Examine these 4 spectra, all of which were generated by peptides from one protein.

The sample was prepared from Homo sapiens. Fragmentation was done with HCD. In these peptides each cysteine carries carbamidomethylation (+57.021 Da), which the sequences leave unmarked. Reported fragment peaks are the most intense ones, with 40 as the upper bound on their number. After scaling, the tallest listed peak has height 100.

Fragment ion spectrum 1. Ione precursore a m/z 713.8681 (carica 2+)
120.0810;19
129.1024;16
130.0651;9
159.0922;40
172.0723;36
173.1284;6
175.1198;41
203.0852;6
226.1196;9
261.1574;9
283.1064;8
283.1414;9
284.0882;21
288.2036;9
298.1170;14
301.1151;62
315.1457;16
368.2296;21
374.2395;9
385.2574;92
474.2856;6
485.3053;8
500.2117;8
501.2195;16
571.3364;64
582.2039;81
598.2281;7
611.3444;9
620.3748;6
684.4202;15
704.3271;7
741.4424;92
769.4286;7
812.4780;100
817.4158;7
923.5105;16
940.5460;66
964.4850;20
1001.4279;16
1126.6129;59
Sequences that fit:
1) NGEWQAGLWPLR	near certain
Peak annotations: W immonium 159.0922, b2 172.0723, y1 175.1198, b3-H2O 283.1064, b3-NH3 284.0882, y2 288.2036, b3 301.1151, internal-WQ 315.1457, y3-NH3 368.2296, y3 385.2574, y4 571.3364, b5-NH3 598.2281, y5 684.4202, y6 741.4424, y7 812.4780, y8-NH3 923.5105, y8 940.5460, y9 1126.6129

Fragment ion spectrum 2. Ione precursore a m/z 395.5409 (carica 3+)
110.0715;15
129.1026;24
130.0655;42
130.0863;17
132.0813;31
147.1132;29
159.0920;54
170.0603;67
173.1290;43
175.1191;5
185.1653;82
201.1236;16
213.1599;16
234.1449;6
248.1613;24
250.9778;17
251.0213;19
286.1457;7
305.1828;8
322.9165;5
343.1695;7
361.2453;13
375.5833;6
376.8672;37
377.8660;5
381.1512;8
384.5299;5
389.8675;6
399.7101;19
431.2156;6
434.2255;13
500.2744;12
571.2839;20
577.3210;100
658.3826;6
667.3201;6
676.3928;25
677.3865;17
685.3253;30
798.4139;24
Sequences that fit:
1) WTVINHEASK	near certain
Peak annotations: H immonium 110.0715, y1-H2O 129.1026, y1-NH3 130.0863, y1 147.1132, W immonium 159.0920, y2 234.1449, y5++ 286.1457, y3 305.1828, y6++ 343.1695, internal-NHE 381.1512, prec-NH3+++ 389.8675, y7++ 399.7101, y4 434.2255, y5 571.2839, y6-H2O 667.3201, y6 685.3253, y7 798.4139

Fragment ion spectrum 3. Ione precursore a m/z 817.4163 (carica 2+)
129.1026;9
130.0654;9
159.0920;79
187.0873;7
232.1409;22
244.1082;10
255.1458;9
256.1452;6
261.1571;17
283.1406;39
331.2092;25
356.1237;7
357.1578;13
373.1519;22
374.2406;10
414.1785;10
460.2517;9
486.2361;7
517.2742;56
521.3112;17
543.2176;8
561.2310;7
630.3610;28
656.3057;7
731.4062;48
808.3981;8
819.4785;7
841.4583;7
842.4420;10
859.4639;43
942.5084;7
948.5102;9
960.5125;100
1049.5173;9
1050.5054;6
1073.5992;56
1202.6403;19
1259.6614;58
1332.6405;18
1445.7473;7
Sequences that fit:
1) STWGELTQTLGEVGR	near certain
Peak annotations: W immonium 159.0920, y2 232.1409, internal-WG 244.1082, y3 331.2092, b3-H2O 357.1578, internal-WGE 373.1519, b4-H2O 414.1785, y4 460.2517, internal-WGEL 486.2361, y5 517.2742, b5-H2O 543.2176, b5 561.2310, y6 630.3610, b6-H2O 656.3057, y7 731.4062, y8-H2O 841.4583, y8-NH3 842.4420, y8 859.4639, y9-H2O 942.5084, y9 960.5125, y10 1073.5992, y11 1202.6403, y12 1259.6614, y13 1445.7473

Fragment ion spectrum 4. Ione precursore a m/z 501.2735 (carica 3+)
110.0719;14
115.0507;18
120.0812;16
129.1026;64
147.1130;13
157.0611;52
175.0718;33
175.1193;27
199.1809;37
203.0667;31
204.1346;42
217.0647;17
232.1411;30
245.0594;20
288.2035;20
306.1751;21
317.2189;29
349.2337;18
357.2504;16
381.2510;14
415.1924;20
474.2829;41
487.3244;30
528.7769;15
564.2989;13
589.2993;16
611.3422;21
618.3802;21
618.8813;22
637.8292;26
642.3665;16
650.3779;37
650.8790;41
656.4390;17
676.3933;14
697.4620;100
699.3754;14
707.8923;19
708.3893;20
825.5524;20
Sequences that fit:
1) SDNNM(ox)VKPLGLLGK	near certain
Peak annotations: y1-H2O 129.1026, y1 147.1130, a2 175.0718, b2 203.0667, y2 204.1346, y3 317.2189, y7++ 349.2337, internal-PLGL 381.2510, y5 487.3244, y12-CH4SO++ 618.3802, y12-CH4SO++ 13C 618.8813, y12++ 650.3779, y12++ 13C 650.8790, y7 697.4620, y13-NH3++ 699.3754, y13++ 707.8923, y13++ 13C 708.3893, y8 825.5524

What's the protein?
Retinoic acid early transcript 1E (RAET1E, Q8TD07).

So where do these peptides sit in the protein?
SDNNMVKPLGLLGK (66-79), STWGELTQTLGEVGR (85-99), WTVINHEASK (157-166), NGEWQAGLWPLR (250-261).

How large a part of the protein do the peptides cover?
They cover 19% of the protein, 51 of its 263 residues.